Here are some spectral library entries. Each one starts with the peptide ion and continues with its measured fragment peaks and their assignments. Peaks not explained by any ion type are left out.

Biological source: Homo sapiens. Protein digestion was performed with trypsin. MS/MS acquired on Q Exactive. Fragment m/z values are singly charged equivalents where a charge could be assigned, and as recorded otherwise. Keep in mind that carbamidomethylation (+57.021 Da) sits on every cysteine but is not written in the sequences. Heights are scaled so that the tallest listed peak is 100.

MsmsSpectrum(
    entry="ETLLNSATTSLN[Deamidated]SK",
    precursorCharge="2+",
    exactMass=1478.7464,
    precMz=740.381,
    mzs=[187.144, 199.180, 201.122, 202.082, 203.103, 213.087, 215.139, 216.132, 227.175, 228.135, 231.098, 234.145, 273.118, 316.151, 326.171, 331.160, 344.181, 349.172, 374.166, 417.200, 439.251, 462.256, 531.278, 549.285, 650.341, 751.383, 822.422, 891.439, 909.449, 1023.490, 1119.548, 1136.580],
    intensities=[7, 22, 8, 12, 22, 100, 11, 4, 11, 10, 41, 83, 5, 5, 91, 6, 24, 70, 4, 7, 4, 19, 3, 33, 20, 42, 24, 3, 29, 47, 4, 16],
    assignment=["int TL-CO", "int LL-CO", "int SL", "int NS", "a(2)", "b(2)-H2O", "int TL", "y(2)-H2O", "int LL", "int LN", "b(2)", "y(2)", "int NSA", "int SLN[Deamidated]", "b(3)-H2O", "y(3)-H2O", "b(3)", "y(3)", "int NSAT", "int TSLN[Deamidated]", "b(4)-H2O", "y(4)", "y(5)-H2O", "y(5)", "y(6)", "y(7)", "y(8)", "y(9)-H2O", "y(9)", "y(10)", "y(11)-NH3", "y(11)"]
)
Est. probability: 99%

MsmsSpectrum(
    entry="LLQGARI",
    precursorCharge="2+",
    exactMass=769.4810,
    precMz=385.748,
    mzs=[199.181, 214.155, 227.176, 242.150, 288.202, 320.201, 370.208, 399.236, 416.262, 527.295, 544.321, 639.391, 640.379, 657.406],
    intensities=[35, 9, 5, 14, 2, 5, 2, 6, 33, 21, 100, 1, 13, 54],
    assignment=["a(2)", "int LQ-CO", "b(2)", "int LQ", "y(2)", "b(6)++", "int LQGA", "y(4)-NH3", "y(4)", "y(5)-NH3", "y(5)", "b(6)", "y(6)-NH3", "y(6)"]
)
Est. probability: 95%

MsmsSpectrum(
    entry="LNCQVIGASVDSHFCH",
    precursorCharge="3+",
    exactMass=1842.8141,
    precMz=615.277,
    mzs=[200.140, 211.108, 228.134, 298.097, 316.108, 340.126, 341.219, 371.139, 388.165, 403.141, 463.175, 487.195, 600.234, 687.268, 802.295, 988.397, 1116.453, 1229.530],
    intensities=[12, 17, 27, 9, 17, 7, 100, 7, 38, 9, 21, 7, 16, 27, 43, 26, 71, 14],
    assignment=["a(2)", "b(2)-NH3", "b(2)", "y(2)-H2O", "y(2)", "int DSH", "int QVI", "b(3)-NH3", "b(3)", "int NCQ", "y(3)", "int DSHF", "y(4)", "y(5)", "y(6)", "y(8)", "y(10)", "y(11)"]
)
Est. probability: 99%

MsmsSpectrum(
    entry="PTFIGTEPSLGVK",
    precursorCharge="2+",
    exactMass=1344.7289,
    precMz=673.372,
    mzs=[181.097, 183.113, 185.092, 199.108, 201.123, 209.092, 221.127, 227.103, 249.124, 272.161, 280.166, 298.177, 303.202, 328.165, 346.176, 355.200, 416.287, 419.226, 454.267, 582.358, 600.372, 711.403, 729.413, 830.464, 870.449, 887.484, 1000.566, 1147.636],
    intensities=[72, 11, 9, 37, 38, 11, 19, 6, 9, 8, 7, 5, 19, 46, 27, 18, 13, 15, 6, 4, 100, 4, 9, 10, 8, 80, 23, 12],
    assignment=["b(2)-H2O", "int SL-H2O", "int PS", "b(2)", "int SL", "int EP-H2O", "int TF-CO", "int EP", "int TF", "int IGT", "int PSL-H2O", "int PSL", "y(3)", "b(3)-H2O", "b(3)", "int PSLG", "y(4)", "int TFIG", "int PSLGV", "y(6)-H2O", "y(6)", "y(7)-H2O", "y(7)", "y(8)", "y(9)-NH3", "y(9)", "y(10)", "y(11)"]
)
Est. probability: 99%